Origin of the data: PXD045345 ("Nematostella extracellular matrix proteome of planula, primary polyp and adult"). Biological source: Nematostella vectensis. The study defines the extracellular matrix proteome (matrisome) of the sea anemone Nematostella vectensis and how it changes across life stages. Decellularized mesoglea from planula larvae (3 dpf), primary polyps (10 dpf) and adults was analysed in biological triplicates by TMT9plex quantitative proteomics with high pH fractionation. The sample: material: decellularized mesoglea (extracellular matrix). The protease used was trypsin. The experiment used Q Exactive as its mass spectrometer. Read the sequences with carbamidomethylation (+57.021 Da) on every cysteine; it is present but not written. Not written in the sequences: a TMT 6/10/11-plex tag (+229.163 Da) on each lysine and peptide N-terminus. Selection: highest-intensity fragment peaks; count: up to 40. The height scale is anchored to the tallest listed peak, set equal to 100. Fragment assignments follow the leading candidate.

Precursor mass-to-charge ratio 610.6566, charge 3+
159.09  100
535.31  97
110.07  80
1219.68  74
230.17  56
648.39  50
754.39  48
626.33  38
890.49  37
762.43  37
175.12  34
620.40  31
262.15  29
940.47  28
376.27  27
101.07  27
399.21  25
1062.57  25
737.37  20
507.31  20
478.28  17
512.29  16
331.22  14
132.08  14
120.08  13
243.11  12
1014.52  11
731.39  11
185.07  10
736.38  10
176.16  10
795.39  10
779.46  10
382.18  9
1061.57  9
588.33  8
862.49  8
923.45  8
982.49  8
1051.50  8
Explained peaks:
- imm(Q), 101.07
- imm(H), 110.07
- imm(F), 120.08
- imm(W), 159.09
- y1, 175.12
- tag ion, 230.17
- int NQ, 243.11
- y2, 262.15
- b1, 331.22
- y3-NH3, 382.18
- y3, 399.21
- b2, 478.28
- a3, 507.31
- y4, 512.29
- b3, 535.31
- a4, 620.40
- y5, 626.33
- b4, 648.39
- y6-H2O, 736.38
- y6-NH3, 737.37
- y6, 754.39
- b5, 762.43
- a6, 862.49
- b6, 890.49
- y7-NH3, 923.45
- y7, 940.47
- y8-NH3, 1051.50
Best candidate: TFGINQWQNLHSR [secure, 99%]
PTMs: only the fixed ones; Chemical formula: C79[13C]4H125N24[15N]O22; Calculated monoisotopic mass: 1828.9536 Da; Matched intensity: 79%; Backbone bonds with an ion: 12 of 12; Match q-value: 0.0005; Species: Nematostella vectensis; Observed mass: 1828.948 Da; Stretches of unproven order: none